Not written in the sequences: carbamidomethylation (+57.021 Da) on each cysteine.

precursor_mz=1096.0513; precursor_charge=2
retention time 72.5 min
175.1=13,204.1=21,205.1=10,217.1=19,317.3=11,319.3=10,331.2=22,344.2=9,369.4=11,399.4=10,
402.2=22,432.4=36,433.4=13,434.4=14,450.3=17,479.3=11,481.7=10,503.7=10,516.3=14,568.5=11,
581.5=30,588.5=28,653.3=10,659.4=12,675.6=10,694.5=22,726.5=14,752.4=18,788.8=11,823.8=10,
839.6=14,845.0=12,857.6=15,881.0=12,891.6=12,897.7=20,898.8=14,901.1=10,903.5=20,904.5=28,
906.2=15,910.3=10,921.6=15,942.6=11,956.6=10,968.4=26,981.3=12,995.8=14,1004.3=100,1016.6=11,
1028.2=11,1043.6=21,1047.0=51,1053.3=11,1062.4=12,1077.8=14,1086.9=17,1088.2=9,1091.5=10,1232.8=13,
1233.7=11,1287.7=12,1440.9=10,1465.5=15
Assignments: y2 +GK at 204.1; y4 +PT at 402.2; y5 +N at 516.3; y16²⁺ at 891.6; y18²⁺ +PQ at 1004.3; b6 at 653.3; b5-NH3 at 450.3; y7 or b7 at 752.4
Proposed peptides: {"ALPQGWVN(deam)EGTVWHVNPTGK": 0.70}
Precursor neutral mass: 2190.088 Da

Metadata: Taxonomy: Methylorubrum extorquens PA1. Cleavage enzyme: trypsin. Mass spectrometer: Orbitrap Fusion. Fragmentation method: HCD. Low-resolution MS/MS; allow 0.5 m/z on fragment masses.